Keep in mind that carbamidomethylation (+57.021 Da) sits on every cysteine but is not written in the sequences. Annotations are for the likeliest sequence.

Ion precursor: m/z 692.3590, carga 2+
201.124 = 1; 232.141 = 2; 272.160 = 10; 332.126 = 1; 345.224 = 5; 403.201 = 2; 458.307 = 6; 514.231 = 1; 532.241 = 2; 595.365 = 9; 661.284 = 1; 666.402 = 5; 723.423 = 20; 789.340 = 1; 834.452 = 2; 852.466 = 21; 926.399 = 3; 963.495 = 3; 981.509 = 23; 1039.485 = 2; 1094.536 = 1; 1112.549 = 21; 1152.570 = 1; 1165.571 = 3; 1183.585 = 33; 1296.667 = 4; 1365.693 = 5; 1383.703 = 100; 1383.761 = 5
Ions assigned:
y2 +GR 232.141
y3 +L 345.224
y4 +L 458.307
y5 +H 595.365
y6 +A 666.402
y7 +G 723.423
y8 +E 852.466
y9 +E 981.509
y10 +M 1112.549
y11 +A 1183.585
y12 +L 1296.667
b2 +SL 201.124
b3 +A 272.160
b4 +M 403.201
b5 +E 532.241
b6 +E 661.284
b8 +GA 789.340
b9 +H 926.399
b10 +L 1039.485
b11 +L 1152.570
y8-H2O 834.452
y9-H2O 963.495
y10-H2O 1094.536
y11-H2O 1165.571
b5-H2O 514.231
prec 1383.703
int. AME 332.126
Peptide: SLAMEEGAHLLGR
ID confidence: very likely
Competing matches: none
Molecular formula: C58H98N18O19S
Monoisotopic mass: 1382.6976 Da
Precursor mass error: +4.2 ppm
Share of listed intensity explained: 97%
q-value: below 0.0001
Protein match: Polymer-forming cytoskeletal protein (Amuc_1317, B2URQ6)
Position in protein: 90-102
Species: Akkermansia muciniphila
Measured neutral mass: 1382.703 Da

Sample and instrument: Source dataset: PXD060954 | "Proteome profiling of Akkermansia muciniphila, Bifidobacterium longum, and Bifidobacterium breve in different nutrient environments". Taxon: Akkermansia muciniphila ATCC BAA-835. Cell pellets lysed in 8 M urea, reduced, FASP alkylation and trypsin digestion, C18 ZipTip desalting; nanoElute C18 (25 cm Aurora) separation on a timsTOF Pro in positive DDA-PASEF mode; spectral counting (NSAF) quantification. Sample conditions: strain: ATCC BAA-835; treatment: monoculture; medium: BHI base medium; material: cell pellet; time: 24 h. Digestion of the proteins employed trypsin. The mass spectrometer used for acquisition was timsTOF Pro.